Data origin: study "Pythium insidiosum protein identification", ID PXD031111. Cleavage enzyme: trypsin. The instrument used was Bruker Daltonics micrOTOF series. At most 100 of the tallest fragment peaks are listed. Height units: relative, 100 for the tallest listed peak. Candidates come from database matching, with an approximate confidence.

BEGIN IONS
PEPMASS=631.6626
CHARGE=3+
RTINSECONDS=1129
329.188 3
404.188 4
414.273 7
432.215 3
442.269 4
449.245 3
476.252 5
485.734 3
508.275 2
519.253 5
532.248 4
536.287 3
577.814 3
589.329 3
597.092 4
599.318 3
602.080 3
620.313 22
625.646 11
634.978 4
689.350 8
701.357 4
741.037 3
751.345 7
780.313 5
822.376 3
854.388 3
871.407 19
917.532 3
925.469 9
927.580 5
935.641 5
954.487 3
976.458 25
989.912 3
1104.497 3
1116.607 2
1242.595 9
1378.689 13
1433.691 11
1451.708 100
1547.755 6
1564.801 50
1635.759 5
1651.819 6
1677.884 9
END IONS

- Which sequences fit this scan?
  AGSILPLHQPGAMTSADAR
Match confidence: secure, 99%
Close rivals: none

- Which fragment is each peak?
  329.19 = b4 | 414.27 = a5 | 432.22 = y4 | 442.27 = b5 | 519.25 = y5 | 620.31 = y6 | 625.65 = prec-H2O(3+) | 751.35 = y7 | 822.38 = y8 | 917.53 = b9 | 976.46 = y10 | 1104.50 = y11 | 1433.69 = y14-H2O | 1451.71 = y14 | 1547.76 = y15-NH3 | 1564.80 = y15 | 1677.88 = y16

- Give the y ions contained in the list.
  y4, y5, y6, y7, y8, y10, y11, y14, y15 and y16.

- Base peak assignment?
  Peak at m/z 1451.708, assigned y14: the last 14 residues (PLHQPGAMTSADAR), charge 1+.

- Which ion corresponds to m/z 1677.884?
  That's y16 at m/z 1677.884, in other words the last 16 residues (ILPLHQPGAMTSADAR), charge 1+.

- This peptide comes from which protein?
  alpha-glucosidase (P43SY_005707, A0AAD5QAT4, Pythium insidiosum), residues 866 to 884.